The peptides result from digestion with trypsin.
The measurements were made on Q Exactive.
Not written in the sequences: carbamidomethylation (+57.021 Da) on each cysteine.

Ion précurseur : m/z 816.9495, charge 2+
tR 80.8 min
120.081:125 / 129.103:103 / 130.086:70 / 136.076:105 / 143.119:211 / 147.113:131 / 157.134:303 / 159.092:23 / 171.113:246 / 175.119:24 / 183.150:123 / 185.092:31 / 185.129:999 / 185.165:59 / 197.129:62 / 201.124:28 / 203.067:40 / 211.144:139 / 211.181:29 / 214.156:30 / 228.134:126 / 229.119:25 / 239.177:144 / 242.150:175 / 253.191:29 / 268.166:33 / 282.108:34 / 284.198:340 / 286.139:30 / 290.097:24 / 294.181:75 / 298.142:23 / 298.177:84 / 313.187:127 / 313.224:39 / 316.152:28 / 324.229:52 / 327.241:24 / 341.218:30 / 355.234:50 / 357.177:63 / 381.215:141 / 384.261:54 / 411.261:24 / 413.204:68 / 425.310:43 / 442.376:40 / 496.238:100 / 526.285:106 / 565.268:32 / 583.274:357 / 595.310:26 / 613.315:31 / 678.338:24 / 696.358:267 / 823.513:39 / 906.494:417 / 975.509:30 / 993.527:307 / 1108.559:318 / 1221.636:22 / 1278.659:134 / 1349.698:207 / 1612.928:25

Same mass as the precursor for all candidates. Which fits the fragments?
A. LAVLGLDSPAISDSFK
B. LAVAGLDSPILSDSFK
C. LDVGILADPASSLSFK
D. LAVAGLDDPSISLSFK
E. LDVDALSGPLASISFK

Answer: B

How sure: 0.99
Peak assignments:
y1+: 147.113
y2+: 294.181
y3+: 381.215
y4+: 496.238
y5+: 583.274
y6+: 696.358
y8+: 906.494
y9+: 993.527
y10+: 1108.559
y11+: 1221.636
y12+: 1278.659
y13+: 1349.698
b2+: 185.129
b3+: 284.198
b4+: 355.234
y1-H2O+: 129.103
y1-NH3+: 130.086
y5-H2O+: 565.268
y9-H2O+: 975.509
a2+: 157.134
a4+: 327.241
int AV-CO: 143.119
int AV: 171.113
int PI-CO: 183.150
int SP: 185.092
int LS: 201.124
int DS: 203.067
int PI: 211.144
int VAG: 228.134
int LD: 229.119
int AVA: 242.150
int GLD: 286.139
int SDS: 290.097
int LDS-H2O: 298.142
int SPI: 298.177
int LDS: 316.152
int PIL: 324.229
int VAGL: 341.218
int AGLD: 357.177
int SPIL: 411.261
int LDSP: 413.204
int PILSD: 526.285
immonium F: 120.081